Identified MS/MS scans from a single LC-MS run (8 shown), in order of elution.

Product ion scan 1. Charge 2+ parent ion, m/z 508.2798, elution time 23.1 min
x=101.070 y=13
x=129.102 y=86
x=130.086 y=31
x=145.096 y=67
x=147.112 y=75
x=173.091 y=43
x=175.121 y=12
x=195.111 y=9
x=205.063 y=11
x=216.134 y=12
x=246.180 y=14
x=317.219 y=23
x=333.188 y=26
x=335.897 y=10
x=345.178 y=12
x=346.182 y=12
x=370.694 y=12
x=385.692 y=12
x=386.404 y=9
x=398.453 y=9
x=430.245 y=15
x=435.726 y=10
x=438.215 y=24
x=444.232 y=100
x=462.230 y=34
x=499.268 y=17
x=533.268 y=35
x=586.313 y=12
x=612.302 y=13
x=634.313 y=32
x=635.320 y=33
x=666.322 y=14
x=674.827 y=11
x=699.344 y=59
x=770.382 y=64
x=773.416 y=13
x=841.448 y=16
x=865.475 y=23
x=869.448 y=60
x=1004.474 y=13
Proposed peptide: TTARPGDAVK, 0.90
Explained peaks: 129.10 -> y1-H2O | 147.11 -> y1 | 770.38 -> b8 | 869.45 -> b9 | 699.34 -> b7 | 130.09 -> y1-NH3 | 317.22 -> y3 | 499.27 -> prec-H2O²⁺ | 841.45 -> a9 | 430.25 -> b4 | 246.18 -> y2 | 586.31 -> y6 | 385.69 -> b8²⁺
Likely also present: TASKEPGSQTAEASR, 3+, precursor 507.25. Ions: 173.09 -> b2 | 175.12 -> y1 | 333.19 -> y3 | 462.23 -> y4 | 533.27 -> y5 | 634.31 -> y6

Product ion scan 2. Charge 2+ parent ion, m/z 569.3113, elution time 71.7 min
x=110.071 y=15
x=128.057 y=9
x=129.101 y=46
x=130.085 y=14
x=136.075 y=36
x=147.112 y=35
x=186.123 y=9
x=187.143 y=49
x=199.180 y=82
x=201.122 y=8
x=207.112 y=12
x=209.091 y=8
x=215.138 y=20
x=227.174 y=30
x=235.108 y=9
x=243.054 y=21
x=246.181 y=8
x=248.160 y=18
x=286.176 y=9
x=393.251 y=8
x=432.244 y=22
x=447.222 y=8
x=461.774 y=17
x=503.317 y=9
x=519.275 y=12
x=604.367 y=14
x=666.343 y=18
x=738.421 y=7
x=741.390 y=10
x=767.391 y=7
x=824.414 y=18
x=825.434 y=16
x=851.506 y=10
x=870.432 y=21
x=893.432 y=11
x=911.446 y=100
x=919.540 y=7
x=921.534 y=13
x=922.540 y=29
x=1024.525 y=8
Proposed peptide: LLSGTFSPSTK, 0.99
Explained peaks: 911.45 -> y9 | 199.18 -> a2 | 129.10 -> y1-H2O | 147.11 -> y1 | 227.17 -> b2 | 432.24 -> y4 | 666.34 -> y6 | 824.41 -> y8 | 248.16 -> y2 | 130.09 -> y1-NH3 | 207.11 -> internal FS-CO | 519.28 -> y5 | 893.43 -> y9-H2O | 235.11 -> internal FS | 447.22 -> y9-H2O²⁺ | 201.12 -> internal LS | 1024.53 -> y10 | 767.39 -> y7

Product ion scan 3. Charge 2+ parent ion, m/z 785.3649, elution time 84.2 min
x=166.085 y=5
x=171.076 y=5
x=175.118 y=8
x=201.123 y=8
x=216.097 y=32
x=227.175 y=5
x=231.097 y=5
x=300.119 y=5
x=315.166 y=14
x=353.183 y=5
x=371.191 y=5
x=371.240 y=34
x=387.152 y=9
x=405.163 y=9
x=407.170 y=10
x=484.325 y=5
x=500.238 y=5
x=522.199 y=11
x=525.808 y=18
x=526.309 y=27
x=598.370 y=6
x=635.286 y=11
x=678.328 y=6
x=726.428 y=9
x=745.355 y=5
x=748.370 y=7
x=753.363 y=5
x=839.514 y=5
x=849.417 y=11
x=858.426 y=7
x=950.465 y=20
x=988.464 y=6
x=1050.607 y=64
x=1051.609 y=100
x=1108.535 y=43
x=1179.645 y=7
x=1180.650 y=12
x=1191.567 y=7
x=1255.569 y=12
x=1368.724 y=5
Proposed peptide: TNVM[+15.9949]GTTTLLDAC[+58.0055]R, 0.90
Explained peaks: 1108.54 -> y10 | 216.10 -> b2 | 950.47 -> y8 | 315.17 -> b3 | 1255.57 -> y11 | 522.20 -> y4 | 849.42 -> y7 | 635.29 -> y5 | 407.17 -> y3 | 175.12 -> y1 | 748.37 -> y6 | 1191.57 -> y11-CH4SO
Likely also present: ISSTEPNLQNIPVR, 2+, precursor 784.43. Ions: 201.12 -> b2 | 371.24 -> y3 | 484.33 -> y4 | 598.37 -> y5 | 726.43 -> y6 | 839.51 -> y7 | 1050.61 -> y9 | 1179.65 -> y10

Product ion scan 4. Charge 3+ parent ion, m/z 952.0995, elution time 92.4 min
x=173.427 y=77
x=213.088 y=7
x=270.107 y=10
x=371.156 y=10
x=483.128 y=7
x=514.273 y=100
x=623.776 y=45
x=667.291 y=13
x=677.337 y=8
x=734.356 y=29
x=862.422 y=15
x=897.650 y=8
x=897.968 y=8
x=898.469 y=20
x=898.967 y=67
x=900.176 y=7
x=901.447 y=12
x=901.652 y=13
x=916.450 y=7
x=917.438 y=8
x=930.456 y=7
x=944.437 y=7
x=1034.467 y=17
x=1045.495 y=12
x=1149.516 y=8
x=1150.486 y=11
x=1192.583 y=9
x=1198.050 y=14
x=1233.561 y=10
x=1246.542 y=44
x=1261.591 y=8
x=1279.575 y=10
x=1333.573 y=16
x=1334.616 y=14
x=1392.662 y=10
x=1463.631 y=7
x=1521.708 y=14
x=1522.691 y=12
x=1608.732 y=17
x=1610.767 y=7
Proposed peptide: ASETAGGSRLDFSLESPDGDQGYPGNAR, 0.99
Explained peaks: 514.27 -> y5 | 623.78 -> y12²⁺ | 1246.54 -> y12 | 734.36 -> y7 | 1034.47 -> y10 | 1608.73 -> b16 | 1333.57 -> y13 | 862.42 -> y8 | 1198.05 -> y23²⁺ | 1521.71 -> b15 | 667.29 -> y13²⁺ | 1045.50 -> b11 | 371.16 -> b4-H2O | 1233.56 -> y24²⁺ | 1392.66 -> b14 | 1279.58 -> b13 | 270.11 -> b3-H2O | 1192.58 -> b12 | 1261.59 -> b13-H2O | 677.34 -> y6 | 213.09 -> internal PD | 930.46 -> b10

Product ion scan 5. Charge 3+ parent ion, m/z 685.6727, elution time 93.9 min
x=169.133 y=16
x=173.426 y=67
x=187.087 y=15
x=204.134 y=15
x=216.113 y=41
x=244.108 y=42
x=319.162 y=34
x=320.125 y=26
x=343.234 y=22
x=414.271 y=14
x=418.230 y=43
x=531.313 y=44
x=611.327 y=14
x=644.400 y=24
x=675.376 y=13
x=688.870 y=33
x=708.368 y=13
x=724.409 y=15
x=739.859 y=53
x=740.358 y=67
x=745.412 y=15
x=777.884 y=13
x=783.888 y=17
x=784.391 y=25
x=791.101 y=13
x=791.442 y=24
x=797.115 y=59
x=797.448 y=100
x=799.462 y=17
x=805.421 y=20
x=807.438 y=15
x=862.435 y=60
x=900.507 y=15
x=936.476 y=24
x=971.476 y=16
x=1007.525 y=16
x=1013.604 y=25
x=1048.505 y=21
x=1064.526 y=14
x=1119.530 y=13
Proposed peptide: LGEGLHTVEAGEGC[+58.0055]IIVDGK, 0.90
Explained peaks: 862.44 -> y8 | 531.31 -> y5 | 418.23 -> y4 | 319.16 -> y3 | 644.40 -> y6 | 936.48 -> b9 | 1048.51 -> y10 | 805.42 -> y7 | 1007.53 -> b10 | 971.48 -> y19²⁺ | 204.13 -> y2 | 807.44 -> b8 | 1064.53 -> b11 | 708.37 -> b7 | 1119.53 -> y11

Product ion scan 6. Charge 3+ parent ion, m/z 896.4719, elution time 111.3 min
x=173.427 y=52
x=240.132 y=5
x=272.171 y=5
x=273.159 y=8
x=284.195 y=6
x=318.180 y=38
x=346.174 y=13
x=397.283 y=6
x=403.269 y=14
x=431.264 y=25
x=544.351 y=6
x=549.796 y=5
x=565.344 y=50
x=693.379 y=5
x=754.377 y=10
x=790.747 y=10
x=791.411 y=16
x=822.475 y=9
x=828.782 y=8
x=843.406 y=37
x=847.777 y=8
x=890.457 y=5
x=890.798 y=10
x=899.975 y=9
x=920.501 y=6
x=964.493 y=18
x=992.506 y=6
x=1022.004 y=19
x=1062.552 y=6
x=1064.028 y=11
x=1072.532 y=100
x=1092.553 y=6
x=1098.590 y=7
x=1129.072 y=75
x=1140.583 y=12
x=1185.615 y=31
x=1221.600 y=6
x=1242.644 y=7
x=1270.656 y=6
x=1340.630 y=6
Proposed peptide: FGILITDESNRITEFEEKPPVPR, 0.99
Explained peaks: 1072.53 -> y18²⁺ | 1129.07 -> y19²⁺ | 565.34 -> y5 | 318.18 -> b3 | 1185.62 -> y20²⁺ | 431.26 -> b4 | 1022.00 -> y17²⁺ | 964.49 -> y16²⁺ | 403.27 -> a4 | 1064.03 -> y18-NH3²⁺ | 890.80 -> prec-NH3³⁺ | 790.75 -> y20³⁺ | 899.98 -> y15²⁺ | 822.48 -> y7 | 1098.59 -> y9 | 544.35 -> b5 | 284.20 -> internal GIL | 1270.66 -> y22²⁺ | 397.28 -> internal GILI | 890.46 -> prec-H2O³⁺ | 272.17 -> y2 | 549.80 -> y9²⁺

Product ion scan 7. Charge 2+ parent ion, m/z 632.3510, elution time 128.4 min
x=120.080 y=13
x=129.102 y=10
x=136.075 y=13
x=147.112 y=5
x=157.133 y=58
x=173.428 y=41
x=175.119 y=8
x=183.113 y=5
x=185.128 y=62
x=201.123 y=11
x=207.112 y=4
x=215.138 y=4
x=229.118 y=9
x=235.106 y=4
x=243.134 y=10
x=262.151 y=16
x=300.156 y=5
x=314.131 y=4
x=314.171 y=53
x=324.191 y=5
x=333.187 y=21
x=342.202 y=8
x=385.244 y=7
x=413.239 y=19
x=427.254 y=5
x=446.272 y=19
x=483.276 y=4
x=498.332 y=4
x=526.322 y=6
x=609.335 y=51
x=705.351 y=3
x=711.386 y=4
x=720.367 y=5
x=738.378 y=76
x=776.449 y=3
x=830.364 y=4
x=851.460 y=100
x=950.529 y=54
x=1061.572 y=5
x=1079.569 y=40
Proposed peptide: ALEVLEYLASR, 0.99
Explained peaks: 851.46 -> y7 | 738.38 -> y6 | 185.13 -> b2 | 157.13 -> a2 | 950.53 -> y8 | 314.17 -> b3 | 609.34 -> y5 | 1079.57 -> y9 | 333.19 -> y3 | 446.27 -> y4 | 413.24 -> b4 | 262.15 -> y2 | 136.08 -> imm. Y | 201.12 -> internal EV-CO | 243.13 -> internal LE | 229.12 -> internal EV | 175.12 -> y1 | 342.20 -> internal LEV | 385.24 -> a4 | 526.32 -> b5 | 324.19 -> internal LEV-H2O | 720.37 -> y6-H2O | 215.14 -> internal LE-CO | 498.33 -> a5

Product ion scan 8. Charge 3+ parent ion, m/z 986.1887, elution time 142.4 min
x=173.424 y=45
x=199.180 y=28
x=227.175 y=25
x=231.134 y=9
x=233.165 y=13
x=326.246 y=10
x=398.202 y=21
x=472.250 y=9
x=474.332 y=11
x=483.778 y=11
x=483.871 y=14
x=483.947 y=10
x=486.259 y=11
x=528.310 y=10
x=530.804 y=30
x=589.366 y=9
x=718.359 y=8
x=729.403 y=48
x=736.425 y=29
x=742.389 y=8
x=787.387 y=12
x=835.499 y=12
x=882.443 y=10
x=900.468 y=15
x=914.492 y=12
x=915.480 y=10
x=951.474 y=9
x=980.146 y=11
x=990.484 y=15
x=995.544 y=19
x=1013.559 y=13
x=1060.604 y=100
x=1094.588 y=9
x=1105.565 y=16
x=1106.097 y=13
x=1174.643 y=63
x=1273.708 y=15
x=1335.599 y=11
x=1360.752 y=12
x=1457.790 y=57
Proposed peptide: LIVSDVDGTLVQDGSPSVNPQVFDTILK, 0.99
Explained peaks: 1060.60 -> y9 | 1174.64 -> y10 | 1457.79 -> y13 | 729.40 -> y13²⁺ | 530.80 -> y9²⁺ | 736.43 -> y6 | 199.18 -> a2 | 227.18 -> b2 | 398.20 -> internal PSVN | 995.54 -> b10-H2O | 900.47 -> b9 | 1273.71 -> y11 | 1013.56 -> b10 | 835.50 -> y7 | 1360.75 -> y12 | 474.33 -> y4 | 528.31 -> b5 | 882.44 -> b9-H2O | 326.25 -> b3 | 589.37 -> y5 | 1094.59 -> b11-H2O | 742.39 -> b7

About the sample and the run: Recorded for this sample: material: cell lysate; treatment: vehicle (DMSO); time: 4 h. Peptides were generated by digestion with trypsin. Which instrument? Orbitrap Fusion.